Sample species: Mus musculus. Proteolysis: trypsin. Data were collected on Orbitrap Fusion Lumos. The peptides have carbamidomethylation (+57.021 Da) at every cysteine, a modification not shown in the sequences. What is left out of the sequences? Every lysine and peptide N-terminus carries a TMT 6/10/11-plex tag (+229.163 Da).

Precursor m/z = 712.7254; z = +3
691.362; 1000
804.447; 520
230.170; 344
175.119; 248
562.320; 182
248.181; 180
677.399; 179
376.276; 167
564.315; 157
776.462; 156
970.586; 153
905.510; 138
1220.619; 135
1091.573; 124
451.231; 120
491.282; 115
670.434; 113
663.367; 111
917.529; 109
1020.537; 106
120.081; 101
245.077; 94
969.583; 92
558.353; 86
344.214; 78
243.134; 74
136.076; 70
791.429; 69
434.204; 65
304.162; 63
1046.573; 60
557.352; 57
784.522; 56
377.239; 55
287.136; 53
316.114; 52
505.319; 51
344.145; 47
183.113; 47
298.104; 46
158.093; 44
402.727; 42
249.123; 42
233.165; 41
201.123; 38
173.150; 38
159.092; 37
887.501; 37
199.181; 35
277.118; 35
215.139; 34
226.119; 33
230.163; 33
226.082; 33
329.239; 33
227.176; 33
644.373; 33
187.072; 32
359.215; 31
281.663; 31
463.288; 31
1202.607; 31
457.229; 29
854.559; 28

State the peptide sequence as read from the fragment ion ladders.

Precursor record: m/z 712.7254 | charge 3+ | neutral mass 2135.154 Da.

y series (read from the C-terminus; start 19.018, water plus a proton):
y1 175.119: +156.101 = R
y2 304.162: +129.043 = E
y3 451.231: +147.069 = F
y4 564.315: +113.084 = L/I
y5 677.399: +113.084 = L/I
y6 776.462: +99.063 = V
y7 905.510: +129.048 = E
y8 1020.537: +115.027 = D
y9 1091.573: +71.036 = A
y10 1220.619: +129.046 = E
Remaining mass between the last y ion and MH+: 915.54 = residues not identified by this step

The b-ion series, read from the N-terminus, with a start of 1.007 (one proton):
b1 344.214: +343.207 = N with the terminal +229.16
b2 491.282: +147.068 = F
b3 562.320: +71.038 = A

b 562.320 plus y 1220.619 differs from the neutral mass plus two protons by 354.23 = residues not identified by this step

Combined: NFA<354.23>EADEVLLFER. These steps give only the mass of each gap. Read L as L or I.

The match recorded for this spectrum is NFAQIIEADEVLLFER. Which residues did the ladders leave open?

354.23: QII, 354.227 by calculation
Calculated mass 2135.147 Da; observed 2135.154 Da.

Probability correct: 99%
What each peak is:
175.119 y1
304.162 y2
451.231 y3
226.119 y3^2
564.315 y4
677.399 y5
776.462 y6
905.510 y7
1020.537 y8
1091.573 y9
1220.619 y10
344.214 b1
491.282 b2
562.320 b3
158.093 y1-NH3
287.136 y2-NH3
434.204 y3-NH3
887.501 y7-H2O
1202.607 y10-H2O
463.288 a2
298.104 internal EAD-H2O
316.114 internal EAD
344.145 internal DEV
457.229 internal DEVL
120.081 immonium F
230.170 tag ion